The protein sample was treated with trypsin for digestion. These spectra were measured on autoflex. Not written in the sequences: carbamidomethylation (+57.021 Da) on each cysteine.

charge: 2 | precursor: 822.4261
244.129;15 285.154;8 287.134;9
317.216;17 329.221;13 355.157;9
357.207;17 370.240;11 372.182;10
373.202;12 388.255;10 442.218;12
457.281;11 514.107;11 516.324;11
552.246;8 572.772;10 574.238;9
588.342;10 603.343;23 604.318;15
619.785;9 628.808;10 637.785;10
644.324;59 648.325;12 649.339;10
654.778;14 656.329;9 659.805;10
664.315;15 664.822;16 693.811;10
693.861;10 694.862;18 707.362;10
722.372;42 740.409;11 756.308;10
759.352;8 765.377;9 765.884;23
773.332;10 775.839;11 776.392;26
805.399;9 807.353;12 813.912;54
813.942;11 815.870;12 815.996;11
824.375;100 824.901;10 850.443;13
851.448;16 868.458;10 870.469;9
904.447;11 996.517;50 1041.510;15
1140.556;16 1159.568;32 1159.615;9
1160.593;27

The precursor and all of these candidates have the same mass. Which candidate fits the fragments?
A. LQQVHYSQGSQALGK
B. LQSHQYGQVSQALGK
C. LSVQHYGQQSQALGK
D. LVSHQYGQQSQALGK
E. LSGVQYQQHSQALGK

E, i.e. LSGVQYQQHSQALGK.

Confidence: confident, 99%
Annotation:
244.129  SGV internal
285.154  GVQ internal
287.134  SQA internal
317.216  y3
357.207  b4
388.255  y4
516.324  y5
603.343  y6
628.808  b11^2+
644.324  y11^2+
648.325  b6
664.315  b12^2+
664.822  b12^2+ iso1
693.861  y12^2+
722.372  y13^2+
740.409  y7
759.352  b7-NH3
765.884  y14^2+
776.392  b7
813.912  p-NH3^2+
850.443  y8-H2O
851.448  y8-NH3
868.458  y8
904.447  b8
996.517  y9
1041.510  b9
1159.568  y10